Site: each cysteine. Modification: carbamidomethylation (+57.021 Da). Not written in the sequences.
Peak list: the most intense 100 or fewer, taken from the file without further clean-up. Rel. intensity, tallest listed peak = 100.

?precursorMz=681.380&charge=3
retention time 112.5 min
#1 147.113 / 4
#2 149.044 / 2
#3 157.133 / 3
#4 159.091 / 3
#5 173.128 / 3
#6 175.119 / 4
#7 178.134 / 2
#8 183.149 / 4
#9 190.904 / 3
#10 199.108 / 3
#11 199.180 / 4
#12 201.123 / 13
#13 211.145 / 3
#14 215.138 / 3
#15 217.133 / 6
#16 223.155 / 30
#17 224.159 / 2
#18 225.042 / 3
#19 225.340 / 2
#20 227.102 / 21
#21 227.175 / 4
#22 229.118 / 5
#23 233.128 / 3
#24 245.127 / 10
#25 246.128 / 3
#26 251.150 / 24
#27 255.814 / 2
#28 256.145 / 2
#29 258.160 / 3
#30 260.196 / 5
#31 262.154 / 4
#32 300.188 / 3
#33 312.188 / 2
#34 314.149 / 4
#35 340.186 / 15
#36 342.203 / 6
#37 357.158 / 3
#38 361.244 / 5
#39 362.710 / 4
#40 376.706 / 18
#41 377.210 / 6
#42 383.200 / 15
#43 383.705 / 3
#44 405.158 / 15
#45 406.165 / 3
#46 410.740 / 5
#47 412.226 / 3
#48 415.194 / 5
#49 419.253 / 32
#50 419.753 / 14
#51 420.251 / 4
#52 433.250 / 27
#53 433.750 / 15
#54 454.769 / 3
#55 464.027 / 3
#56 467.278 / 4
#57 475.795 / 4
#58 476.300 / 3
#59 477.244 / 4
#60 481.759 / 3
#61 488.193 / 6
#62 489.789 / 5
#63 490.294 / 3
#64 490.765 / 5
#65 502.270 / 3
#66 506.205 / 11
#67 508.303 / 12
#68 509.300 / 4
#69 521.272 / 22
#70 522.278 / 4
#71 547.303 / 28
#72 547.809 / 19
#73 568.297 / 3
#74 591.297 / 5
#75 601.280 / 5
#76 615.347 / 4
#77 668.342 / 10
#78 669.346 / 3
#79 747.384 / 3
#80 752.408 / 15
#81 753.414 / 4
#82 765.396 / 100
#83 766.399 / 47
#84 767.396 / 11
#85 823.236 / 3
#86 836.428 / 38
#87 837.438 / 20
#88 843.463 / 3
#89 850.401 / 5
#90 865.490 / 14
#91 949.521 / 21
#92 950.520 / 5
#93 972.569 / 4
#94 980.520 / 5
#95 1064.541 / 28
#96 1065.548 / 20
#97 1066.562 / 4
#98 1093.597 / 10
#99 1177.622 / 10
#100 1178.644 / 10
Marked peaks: 147.113 (y_1), 199.108 (PE-CO internal), 199.180 (IL-CO internal), 201.123 (LD-CO internal), 215.138 (TL internal), 217.133 (FP-CO internal), 223.155 (a_2), 224.159 (a_2 iso1), 227.102 (PE internal), 227.175 (IL internal), 229.118 (LD internal), 245.127 (FP internal), 246.128 (FP internal iso1), 251.150 (b_2), 260.196 (y_2), 312.188 (b_5++), 340.186 (PEI internal), 342.203 (ILD internal), 361.244 (y_3), 376.706 (b_6++), 377.210 (b_6++ iso1), 383.200 (y_6++), 383.705 (y_6++ iso1), 405.158 (PFC internal), 406.165 (PFC internal iso1), 433.250 (b_7++), 433.750 (b_7++ iso1), 489.789 (b_8++), 490.294 (b_8++ iso1), 506.205 (PFCT internal), 508.303 (b_4-H2O), 521.272 (y_4), 522.278 (y_4 iso1), 547.303 (b_9++), 547.809 (b_9++ iso1), 568.297 (PEILD internal), 668.342 (y_5), 669.346 (y_5 iso1), 747.384 (y_6-H2O), 752.408 (b_6), 753.414 (b_6 iso1), 765.396 (y_6), 766.399 (y_6 iso1), 767.396 (y_6 iso2), 836.428 (y_7), 837.438 (y_7 iso1), 865.490 (b_7), 949.521 (y_8), 950.520 (y_8 iso1), 1064.541 (y_9), 1065.548 (y_9 iso1), 1093.597 (b_9), 1177.622 (y_10)
Sequence: HIKFPEILDLAPFCTLK
Confidence: firm, 99%
Modifications: only the fixed ones | Monoisotopic mass: 2041.1071 Da | Backbone bonds with an ion: 13 of 16 | From protein: Ubiquitin carboxyl-terminal hydrolase 16 (USP16, Q9Y5T5) | Organism: Homo sapiens | Observed mass: 2041.118 Da | Order taken from the database: H1-I2, K3-P5

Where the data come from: Species sampled: Homo sapiens. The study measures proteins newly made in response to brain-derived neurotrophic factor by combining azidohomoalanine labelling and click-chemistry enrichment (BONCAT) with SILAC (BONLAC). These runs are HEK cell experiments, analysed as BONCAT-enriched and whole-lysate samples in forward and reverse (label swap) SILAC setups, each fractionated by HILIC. Recorded for this sample: material: cultured cells; fraction: HILIC fraction 11. Cleavage enzyme: trypsin. Note that fragmentation was by HCD.